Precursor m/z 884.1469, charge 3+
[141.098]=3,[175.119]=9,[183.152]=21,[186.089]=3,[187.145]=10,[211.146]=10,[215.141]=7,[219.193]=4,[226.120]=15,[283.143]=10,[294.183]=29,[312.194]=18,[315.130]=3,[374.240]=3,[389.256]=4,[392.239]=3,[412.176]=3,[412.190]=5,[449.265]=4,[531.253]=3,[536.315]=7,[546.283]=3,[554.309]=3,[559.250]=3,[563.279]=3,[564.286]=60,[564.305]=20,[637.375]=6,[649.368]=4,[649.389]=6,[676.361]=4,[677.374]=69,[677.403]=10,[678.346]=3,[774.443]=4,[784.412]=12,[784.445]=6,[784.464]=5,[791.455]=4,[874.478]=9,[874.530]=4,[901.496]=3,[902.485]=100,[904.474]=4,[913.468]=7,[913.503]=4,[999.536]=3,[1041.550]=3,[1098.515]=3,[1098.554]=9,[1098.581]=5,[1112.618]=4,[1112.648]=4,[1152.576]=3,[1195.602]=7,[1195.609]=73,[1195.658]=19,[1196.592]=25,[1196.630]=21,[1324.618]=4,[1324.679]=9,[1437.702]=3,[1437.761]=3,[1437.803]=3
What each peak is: y1 = 175.119, y3 = 389.256, y4 = 536.315, y5 = 637.375, y6 = 784.445, y7 = 913.468, y8 = 1041.550, y9 = 1098.554, y10 = 1195.609, y11 = 1324.679, y12 = 1437.761, b1 = 392.239, b2 = 449.265, b3 = 564.286, b4 = 677.374, b5 = 774.443, b6 = 902.485, b7 = 999.536, b8 = 1112.618, b3-H2O = 546.283, b9-H2O = 1195.658, b9-NH3 = 1196.630, b11-H2O = 1437.803, int GQ = 186.089, int PQ = 226.120, int GQE = 315.130, int PGQEF = 559.250
Top candidate: [iTRAQ8plex]-SGDLPQPITLEPGQEFTFTIR
Estimated probability: 99%
Mass error: +8.7 ppm; Bonds covered: 19 of 20; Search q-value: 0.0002; From protein: Pyruvate kinase (DS421_19g676130, A0A6B9VHT6); Species: Arachis hypogaea; Stretches of unproven order: T19-I20

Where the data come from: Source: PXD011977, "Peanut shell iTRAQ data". Species of origin: Arachis hypogaea. Recorded for this sample: run type: fraction series; material: shell; extract: high-pH reversed-phase peptide fraction; itraq channels: mixed treatment conditions. The protease here was trypsin. Measured on TripleTOF 5600.